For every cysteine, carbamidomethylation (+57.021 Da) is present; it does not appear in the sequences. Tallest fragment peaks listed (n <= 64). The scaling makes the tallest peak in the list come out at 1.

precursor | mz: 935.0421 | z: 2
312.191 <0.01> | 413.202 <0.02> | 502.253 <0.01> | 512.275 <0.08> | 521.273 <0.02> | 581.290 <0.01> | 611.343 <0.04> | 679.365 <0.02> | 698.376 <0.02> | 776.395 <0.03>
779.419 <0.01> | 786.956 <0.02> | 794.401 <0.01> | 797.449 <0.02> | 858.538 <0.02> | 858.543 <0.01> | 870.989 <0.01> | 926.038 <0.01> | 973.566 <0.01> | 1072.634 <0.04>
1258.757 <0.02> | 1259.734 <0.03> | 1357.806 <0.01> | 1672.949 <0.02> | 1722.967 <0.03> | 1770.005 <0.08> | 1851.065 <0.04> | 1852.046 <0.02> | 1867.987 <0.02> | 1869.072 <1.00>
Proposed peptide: VPTVDVSVVDLTVRLEK (0.99)
Elemental formula: C83H145N21O27 | Theoretical neutral mass: 1868.0619 Da | Precursor mass error: +4.2 ppm | Cleavages seen: 9 of 16 | Source protein: Glyceraldehyde-3-phosphate dehydrogenase (gap, A0A3M7L5I1) | Residues: 235-251
Fragment ions: internal PTVD 413.202 | b5 512.275 | b6 611.343 | b7 698.376 | b8-H2O 779.419 | b8 797.449 | y7 858.543 | prec-H2O++ 926.038 | y8 973.566 | y9 1072.634 | y11 1258.757 | y12 1357.806 | y15 1672.949 | b16 1722.967 | y16 1770.005 | prec 1869.072

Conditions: The biological source of the sample is Chryseobacterium nematophagum. Recorded for this sample: material: culture supernatant (secreted proteins); time: overnight culture; extract: TCA precipitation. For digestion, trypsin was used. The mass spectrometer used for acquisition was timsTOF HT.